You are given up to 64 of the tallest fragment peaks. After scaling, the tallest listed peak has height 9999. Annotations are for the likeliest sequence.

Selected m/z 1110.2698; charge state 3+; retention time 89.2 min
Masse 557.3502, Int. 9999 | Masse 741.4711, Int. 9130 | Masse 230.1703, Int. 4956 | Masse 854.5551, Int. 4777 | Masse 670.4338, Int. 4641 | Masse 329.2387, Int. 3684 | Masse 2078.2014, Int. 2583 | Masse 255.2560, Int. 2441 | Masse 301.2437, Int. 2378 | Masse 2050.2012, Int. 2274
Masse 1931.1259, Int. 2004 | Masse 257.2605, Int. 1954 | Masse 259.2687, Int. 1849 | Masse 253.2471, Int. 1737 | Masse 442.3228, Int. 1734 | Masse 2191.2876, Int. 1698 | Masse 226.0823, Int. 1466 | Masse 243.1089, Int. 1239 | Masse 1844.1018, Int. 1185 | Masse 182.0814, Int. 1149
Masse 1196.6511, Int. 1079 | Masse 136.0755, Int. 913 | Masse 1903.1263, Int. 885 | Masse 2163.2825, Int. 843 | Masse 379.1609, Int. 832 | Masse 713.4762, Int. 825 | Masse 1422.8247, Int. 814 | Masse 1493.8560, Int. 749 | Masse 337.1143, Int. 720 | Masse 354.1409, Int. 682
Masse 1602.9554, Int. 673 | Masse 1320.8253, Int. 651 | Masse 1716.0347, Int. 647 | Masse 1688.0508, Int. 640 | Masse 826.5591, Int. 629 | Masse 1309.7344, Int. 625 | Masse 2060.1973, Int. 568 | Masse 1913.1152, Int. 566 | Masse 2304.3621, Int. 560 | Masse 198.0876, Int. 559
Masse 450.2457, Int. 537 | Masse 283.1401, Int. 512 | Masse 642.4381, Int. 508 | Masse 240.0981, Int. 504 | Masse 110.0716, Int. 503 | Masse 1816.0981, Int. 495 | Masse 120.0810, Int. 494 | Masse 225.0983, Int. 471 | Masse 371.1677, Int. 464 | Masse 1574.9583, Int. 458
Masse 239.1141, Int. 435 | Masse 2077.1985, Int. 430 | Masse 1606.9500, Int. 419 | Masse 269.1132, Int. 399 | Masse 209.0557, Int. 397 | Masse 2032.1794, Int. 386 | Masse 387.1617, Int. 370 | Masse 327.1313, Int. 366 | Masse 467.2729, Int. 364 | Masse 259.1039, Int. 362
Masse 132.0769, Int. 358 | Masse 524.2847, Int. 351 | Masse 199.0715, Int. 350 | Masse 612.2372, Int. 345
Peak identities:
182.08: y1+ +Y
269.11: y2+ +S
329.24: b1+ +(+229.16)-V
442.32: b2+ +L
557.35: b3+ +D
670.43: b4+ +L
741.47: b5+ +A
854.56: b6+ +I
1320.83: b10+
1602.96: b13+ +PGQ
1716.03: b14+ +L
1844.10: b15+ +Q
1931.13: b16+ +S
2078.20: b17+ +F
2191.29: b18+ +L
2304.36: b19+ +L
379.16: y3-H2O+
1913.12: b16-H2O+
2060.20: b17-H2O+
301.24: a1+
642.44: a4+
713.48: a5+
826.56: a6+
1574.96: a13+
1688.05: a14+
1816.10: a15+
1903.13: a16+
2050.20: a17+
2163.28: a18+
243.11: internal NQ
259.10: internal SGN
283.14: internal PGQ
371.17: internal QNQ
387.16: internal SGNQ
467.27: internal PVNR
524.28: internal PGQLQ
120.08: Imm-F
136.08: Imm-Y
230.17: cleaved tag
Best match: (+229.16)-VLDLAIPVNRPGQLQSFLLSGNQNQQSY (99%)
Elemental formula: C145[13C]4H239N40[15N]O45; Calculated mass: 3327.7778 Da; Precursor error: +2.9 ppm; Bond coverage: 16 of 27; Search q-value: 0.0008; Precursor neutral mass: 3327.788 Da; Termini: one end was not made by the enzyme; Order taken from the database: P7-R10, P11-Q13, S20-Q26

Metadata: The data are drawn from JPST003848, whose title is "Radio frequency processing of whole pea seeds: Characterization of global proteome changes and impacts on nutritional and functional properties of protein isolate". Sample from Lathyrus oleraceus subsp. oleraceus. The sample: material: seed protein isolate. The proteins underwent trypsin digestion. Recorded on Q Exactive.